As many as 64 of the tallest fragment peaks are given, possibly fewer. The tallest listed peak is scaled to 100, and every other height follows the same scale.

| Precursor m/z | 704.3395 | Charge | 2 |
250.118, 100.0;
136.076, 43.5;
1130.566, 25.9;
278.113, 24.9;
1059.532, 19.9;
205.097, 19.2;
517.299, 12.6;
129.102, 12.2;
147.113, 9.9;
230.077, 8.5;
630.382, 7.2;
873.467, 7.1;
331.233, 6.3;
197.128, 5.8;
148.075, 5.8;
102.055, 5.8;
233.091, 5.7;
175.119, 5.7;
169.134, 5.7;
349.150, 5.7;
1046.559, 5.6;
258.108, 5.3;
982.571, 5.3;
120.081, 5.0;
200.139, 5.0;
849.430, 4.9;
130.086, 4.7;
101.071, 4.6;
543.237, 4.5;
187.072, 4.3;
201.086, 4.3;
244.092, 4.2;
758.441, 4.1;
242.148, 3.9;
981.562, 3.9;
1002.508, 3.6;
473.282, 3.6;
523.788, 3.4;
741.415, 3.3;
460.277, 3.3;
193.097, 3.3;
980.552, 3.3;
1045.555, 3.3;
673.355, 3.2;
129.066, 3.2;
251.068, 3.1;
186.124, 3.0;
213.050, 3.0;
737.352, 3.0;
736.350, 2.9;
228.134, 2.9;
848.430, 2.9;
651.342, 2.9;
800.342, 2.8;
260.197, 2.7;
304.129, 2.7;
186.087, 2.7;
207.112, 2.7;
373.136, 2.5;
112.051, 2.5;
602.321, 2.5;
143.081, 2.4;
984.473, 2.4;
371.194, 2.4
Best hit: [Carbamidomethyl]-GYAGEDQLGEALK (70%); or anything else (30%)
Assignments: 101.071 is Imm-Q; 102.055 is Imm-E; 129.066 is int(AG); 129.102 is y1-18; 130.086 is y1-17; 136.076 is Imm-Y; 147.113 is y1; 187.072 is int(GE); 201.086 is int(EA); 242.148 is int(QL); 244.092 is int(DQ); 250.118 is a2; 258.108 is int(AGE); 260.197 is y2; 278.113 is b2; 331.233 is y3; 349.150 is b3; 371.194 is int(LGEA); 373.136 is int(EDQ); 460.277 is y4; 517.299 is y5; 630.382 is y6; 741.415 is y7-17; 758.441 is y7; 873.467 is y8; 1002.508 is y9; 1059.532 is y10; 1130.566 is y11

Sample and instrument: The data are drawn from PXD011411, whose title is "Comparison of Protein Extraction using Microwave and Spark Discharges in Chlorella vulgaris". In terms of species, the sample is from Chlorella vulgaris. Conditions of this sample: material: whole cells; treatment: spark discharge; extract: pellet; time: directly processed. Proteolysis: trypsin. These are HCD spectra acquired on Q Exactive.